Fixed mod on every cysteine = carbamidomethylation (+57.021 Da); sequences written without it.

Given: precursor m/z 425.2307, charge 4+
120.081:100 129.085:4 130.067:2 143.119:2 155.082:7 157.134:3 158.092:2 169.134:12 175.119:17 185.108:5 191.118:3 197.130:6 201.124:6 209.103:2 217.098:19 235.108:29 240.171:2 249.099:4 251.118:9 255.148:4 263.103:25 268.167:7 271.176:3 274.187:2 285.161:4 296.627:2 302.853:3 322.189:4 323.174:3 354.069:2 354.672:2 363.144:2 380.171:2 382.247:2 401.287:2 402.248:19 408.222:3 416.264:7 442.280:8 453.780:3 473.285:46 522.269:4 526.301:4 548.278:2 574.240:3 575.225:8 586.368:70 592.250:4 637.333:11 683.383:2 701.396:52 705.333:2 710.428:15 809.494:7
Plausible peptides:
1. QHGGPDLSPVAIHLEK (prob. 90%)
Calculated monoisotopic mass: 1696.8897 Da | Mass error: +2.4 ppm | Intensity explained: 11% | Bond coverage: 7 of 15 | Source protein: 4-diphosphocytidyl-2-C-methyl-D-erythritol kinase (ispE, Q57EW9) | Protein positions: 86-101 | Taxon: Brucella abortus | Neutral mass: 1696.894 Da | Order not fixed by the main ion series: Q1-G4, P5-D6, A11-I12, H13-K16
Annotation:
y4 526.301
y6 710.428
y7 809.494
y8^2+ 453.780
y8^3+ 302.853
b4 380.171
b6 592.250
b6^2+ 296.627
b7 705.333
y2-NH3^2+ 130.067
b2-NH3 249.099
b4-NH3 363.144
b6-H2O 574.240
b6-NH3 575.225
Looks chimeric with: FDLAQVR, charge 2, m/z 424.74; its peaks: y1 175.119, b2 263.103, y2 274.187, y3 402.248, y4 473.285, y5 586.368, y6 701.396

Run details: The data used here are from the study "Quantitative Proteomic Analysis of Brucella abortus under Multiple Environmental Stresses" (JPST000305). Species sampled: Brucella abortus. Recorded for this sample: strain: 104-M; material: cells. Protease for the digest: trypsin. Spectra from Q Exactive.